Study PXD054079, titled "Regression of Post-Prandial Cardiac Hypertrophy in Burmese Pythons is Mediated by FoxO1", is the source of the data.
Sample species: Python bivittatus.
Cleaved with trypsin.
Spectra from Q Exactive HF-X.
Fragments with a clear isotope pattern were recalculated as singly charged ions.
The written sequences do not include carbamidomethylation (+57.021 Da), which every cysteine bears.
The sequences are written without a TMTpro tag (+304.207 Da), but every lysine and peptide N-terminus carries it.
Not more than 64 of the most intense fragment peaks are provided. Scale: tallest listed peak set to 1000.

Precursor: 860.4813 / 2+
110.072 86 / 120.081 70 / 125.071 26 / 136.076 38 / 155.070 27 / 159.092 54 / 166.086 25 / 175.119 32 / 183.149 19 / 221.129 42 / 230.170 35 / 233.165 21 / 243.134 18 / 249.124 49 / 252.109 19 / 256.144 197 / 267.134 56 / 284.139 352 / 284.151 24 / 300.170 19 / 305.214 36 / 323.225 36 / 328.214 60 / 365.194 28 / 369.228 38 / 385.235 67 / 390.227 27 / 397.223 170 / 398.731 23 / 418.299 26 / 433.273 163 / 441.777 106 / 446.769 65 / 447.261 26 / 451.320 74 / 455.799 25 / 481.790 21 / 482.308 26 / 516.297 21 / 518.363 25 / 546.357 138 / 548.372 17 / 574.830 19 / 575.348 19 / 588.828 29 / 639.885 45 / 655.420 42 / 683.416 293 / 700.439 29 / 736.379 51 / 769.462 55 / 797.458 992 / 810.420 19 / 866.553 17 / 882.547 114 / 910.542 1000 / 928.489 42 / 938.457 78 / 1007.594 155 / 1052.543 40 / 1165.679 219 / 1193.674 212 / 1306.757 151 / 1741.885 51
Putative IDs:
#1 QIHNLPWLFTF (secure, 99%)
Modifications: only the fixed ones
Formula: C79[13C]7H123N17[15N]2O18
Mass error: +0.7 ppm
Share of listed intensity explained: 80%
Bonds covered: 10 of 10
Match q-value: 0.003
Measured neutral mass: 1718.948 Da
Cleavage: one end was not made by the enzyme
Ion assignments: {"immonium H": 110.072, "immonium F": 120.081, "immonium W": 159.092, "y1": 166.086, "y2-18": 249.124, "HN internal": 252.109, "PW-28 internal": 256.144, "y2": 267.134, "PW internal": 284.139, "WL internal": 300.170, "whole tag": 305.214, "IHN internal": 365.194, "LPW internal": 397.223, "b1": 433.273, "b5-18^2+": 446.769, "b5-17^2+": 447.261, "a2": 518.363, "b2": 546.357, "b7-17^2+": 588.828, "a3": 655.420, "b3": 683.416, "a4": 769.462, "b4": 797.458, "y6": 810.420, "a5": 882.547, "b5": 910.542, "b6": 1007.594, "a7": 1165.679, "b7": 1193.674, "b8": 1306.757}